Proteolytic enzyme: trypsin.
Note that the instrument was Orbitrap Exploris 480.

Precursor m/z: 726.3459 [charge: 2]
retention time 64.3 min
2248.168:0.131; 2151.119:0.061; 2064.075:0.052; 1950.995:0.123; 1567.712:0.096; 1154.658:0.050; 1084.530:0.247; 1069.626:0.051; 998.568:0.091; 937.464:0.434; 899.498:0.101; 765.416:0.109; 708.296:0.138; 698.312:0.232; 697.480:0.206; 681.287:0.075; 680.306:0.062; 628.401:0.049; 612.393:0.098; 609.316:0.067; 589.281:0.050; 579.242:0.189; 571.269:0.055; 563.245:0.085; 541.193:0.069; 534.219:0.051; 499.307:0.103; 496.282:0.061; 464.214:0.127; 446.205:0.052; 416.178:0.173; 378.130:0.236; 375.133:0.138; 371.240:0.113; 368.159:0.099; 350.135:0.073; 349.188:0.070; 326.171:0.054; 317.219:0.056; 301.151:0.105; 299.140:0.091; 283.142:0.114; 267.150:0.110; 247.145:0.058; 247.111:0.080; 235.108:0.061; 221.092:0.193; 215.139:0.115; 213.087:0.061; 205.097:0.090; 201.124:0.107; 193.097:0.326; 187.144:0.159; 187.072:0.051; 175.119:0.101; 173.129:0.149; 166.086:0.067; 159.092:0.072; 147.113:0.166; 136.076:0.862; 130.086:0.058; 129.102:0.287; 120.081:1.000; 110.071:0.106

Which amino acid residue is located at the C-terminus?
Lysine, symbol K.

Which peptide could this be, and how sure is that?
GYFFGDGVYEAVK (confident, 99%)

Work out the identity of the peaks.
- 120.08: imm F
- 129.10: y1-H2O
- 130.09: y1-NH3
- 136.08: imm Y
- 147.11: y1
- 193.10: a2
- 205.10: FG internal
- 221.09: b2
- 317.22: y3
- 368.16: b3
- 765.42: y7
- 937.46: y9
- 1084.53: y10

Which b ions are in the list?
b2 and b3.